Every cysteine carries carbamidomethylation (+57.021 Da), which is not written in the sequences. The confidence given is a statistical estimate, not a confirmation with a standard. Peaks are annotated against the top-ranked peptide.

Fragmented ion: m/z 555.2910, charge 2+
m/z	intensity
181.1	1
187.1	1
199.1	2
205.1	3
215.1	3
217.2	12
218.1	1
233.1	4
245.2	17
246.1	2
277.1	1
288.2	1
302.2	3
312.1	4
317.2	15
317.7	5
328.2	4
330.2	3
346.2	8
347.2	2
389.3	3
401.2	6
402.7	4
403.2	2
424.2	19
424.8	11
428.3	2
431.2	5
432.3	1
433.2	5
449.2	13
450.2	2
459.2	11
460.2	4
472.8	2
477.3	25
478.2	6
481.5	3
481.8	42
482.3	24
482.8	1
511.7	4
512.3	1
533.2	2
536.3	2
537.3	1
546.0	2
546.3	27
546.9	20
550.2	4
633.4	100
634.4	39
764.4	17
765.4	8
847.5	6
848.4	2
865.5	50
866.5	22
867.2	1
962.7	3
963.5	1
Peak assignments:
288.2,y(2)+
389.3,y(3)+
536.3,y(4)+
633.4,y(5)+
317.2,y(5)++
764.4,y(6)+
865.5,y(7)+
433.2,y(7)++
481.8,y(8)++
245.2,b(2)+
346.2,b(3)+
477.3,b(4)+
847.5,y(7)-H2O+
424.2,y(7)-H2O++
328.2,b(3)-H2O+
459.2,b(4)-H2O+
217.2,a(2)+
449.2,a(4)+
460.2,b(4)-H2O+ M+1
478.2,b(4)+ M+1
634.4,y(5)+ M+1
765.4,y(6)+ M+1
866.5,y(7)+ M+1
ID: FPTMPFTLR
How sure: firm, 99%
Theoretical neutral mass: 1108.5739 Da
Error: -5.8 ppm
Cleavages seen: 7 of 8
Protein: Peptidase M24 domain-containing protein (AB1Y20_009655, A0AB34K0Z8)
Location: 292-300
Residues the ladder does not order: L8-R9

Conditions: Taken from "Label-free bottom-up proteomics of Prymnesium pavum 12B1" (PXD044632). Origin (species): Prymnesium parvum. Sample details: strain: 12B1; material: lyophilized cell pellet; extract: tryptic peptides (urea/SDS lysate). Digestion enzyme: trypsin. Instrument: Orbitrap Fusion (fragmentation by CID). Fragment tolerance: 0.5 m/z.